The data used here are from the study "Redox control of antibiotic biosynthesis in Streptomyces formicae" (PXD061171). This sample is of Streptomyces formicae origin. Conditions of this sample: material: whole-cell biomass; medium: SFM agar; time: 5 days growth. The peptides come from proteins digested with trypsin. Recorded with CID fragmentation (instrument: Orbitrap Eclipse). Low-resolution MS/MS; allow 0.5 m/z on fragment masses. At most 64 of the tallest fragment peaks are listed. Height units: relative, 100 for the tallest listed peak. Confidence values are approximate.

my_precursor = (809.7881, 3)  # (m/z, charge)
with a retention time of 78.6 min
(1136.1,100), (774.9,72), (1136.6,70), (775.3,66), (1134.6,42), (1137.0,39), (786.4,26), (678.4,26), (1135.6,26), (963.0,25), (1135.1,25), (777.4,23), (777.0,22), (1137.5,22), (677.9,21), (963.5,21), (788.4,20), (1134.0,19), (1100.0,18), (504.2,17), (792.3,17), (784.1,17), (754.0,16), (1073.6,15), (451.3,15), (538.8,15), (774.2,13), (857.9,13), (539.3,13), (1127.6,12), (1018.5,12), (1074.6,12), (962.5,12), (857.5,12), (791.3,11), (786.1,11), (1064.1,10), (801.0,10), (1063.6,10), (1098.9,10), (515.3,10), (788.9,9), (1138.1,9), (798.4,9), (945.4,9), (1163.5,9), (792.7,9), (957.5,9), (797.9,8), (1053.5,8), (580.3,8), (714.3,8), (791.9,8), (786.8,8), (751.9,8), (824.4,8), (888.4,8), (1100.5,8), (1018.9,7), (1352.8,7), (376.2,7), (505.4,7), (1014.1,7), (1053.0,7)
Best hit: (+304.21)-AQPLPFDYDK(+304.21)ELVGAR
Probability correct: 0.90
Could also be: none found
Modifications: a TMTpro tag on the N-terminus and a TMTpro tag on K10; Chemical formula: C99[13C]14H177N23[15N]4O31; Protein's organism: Streptomyces formicae; Neutral mass: 2426.342 Da
Fragment assignments: 376.2 b_1, 504.2 b_2, 505.4 b_2 13C, 515.3 y_5, 538.8 y_7++, 677.9 y_9++, 714.3 b_4, 857.9 y_12++, 957.5 b_11++, 963.0 y_14++, 1014.1 b_12++, 1063.6 b_13++, 1073.6 b_7, 1074.6 b_7 13C, 1127.6 b_15++